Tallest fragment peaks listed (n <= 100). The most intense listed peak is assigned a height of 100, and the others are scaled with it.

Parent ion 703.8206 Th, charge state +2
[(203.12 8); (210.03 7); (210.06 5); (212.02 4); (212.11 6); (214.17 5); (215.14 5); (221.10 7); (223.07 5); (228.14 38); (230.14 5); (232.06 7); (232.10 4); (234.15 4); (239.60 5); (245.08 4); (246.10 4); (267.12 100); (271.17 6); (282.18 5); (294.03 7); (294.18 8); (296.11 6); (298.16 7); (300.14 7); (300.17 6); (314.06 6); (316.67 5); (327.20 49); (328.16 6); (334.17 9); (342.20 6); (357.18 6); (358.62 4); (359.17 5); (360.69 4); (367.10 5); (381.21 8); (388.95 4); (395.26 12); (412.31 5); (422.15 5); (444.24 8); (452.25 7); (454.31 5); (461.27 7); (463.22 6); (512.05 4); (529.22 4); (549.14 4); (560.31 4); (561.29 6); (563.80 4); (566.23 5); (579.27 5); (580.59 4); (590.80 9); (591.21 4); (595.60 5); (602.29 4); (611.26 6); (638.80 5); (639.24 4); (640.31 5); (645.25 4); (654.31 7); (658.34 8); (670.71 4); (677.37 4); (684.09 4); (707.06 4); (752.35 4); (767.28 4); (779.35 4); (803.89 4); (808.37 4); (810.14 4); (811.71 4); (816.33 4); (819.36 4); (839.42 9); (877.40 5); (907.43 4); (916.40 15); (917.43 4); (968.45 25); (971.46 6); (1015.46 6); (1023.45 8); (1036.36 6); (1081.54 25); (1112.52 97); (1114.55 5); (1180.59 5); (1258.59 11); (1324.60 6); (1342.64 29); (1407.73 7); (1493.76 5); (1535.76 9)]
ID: M(+15.99)FPVFDSDASFK
How sure: 99%
Other contenders: -
Modified residues: oxidation on M1
Monoisotopic mass: 1405.6224 Da
Mass error: +3.0 ppm
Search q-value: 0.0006
Observed mass: 1405.627 Da
Stretches of unproven order: M1-F2, F5-D6, S7-D8, F11-K12
Interpreted peaks:
267.12  a2
294.18  y2
381.21  y3
452.25  y4
654.31  y6
916.40  y8
1015.46  y9
1112.52  y10

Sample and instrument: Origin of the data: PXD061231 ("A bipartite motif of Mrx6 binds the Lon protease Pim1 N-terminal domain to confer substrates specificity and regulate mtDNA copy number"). Biological source: Saccharomyces cerevisiae. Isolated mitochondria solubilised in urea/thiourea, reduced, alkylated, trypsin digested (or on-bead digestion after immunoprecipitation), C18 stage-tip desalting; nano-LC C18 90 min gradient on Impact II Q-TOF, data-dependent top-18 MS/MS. Experimental condition: material: mitochondria. Enzyme used for proteolysis: trypsin. The spectra were recorded on impact II. The software merged each recognised isotope cluster into one peak at charge 1.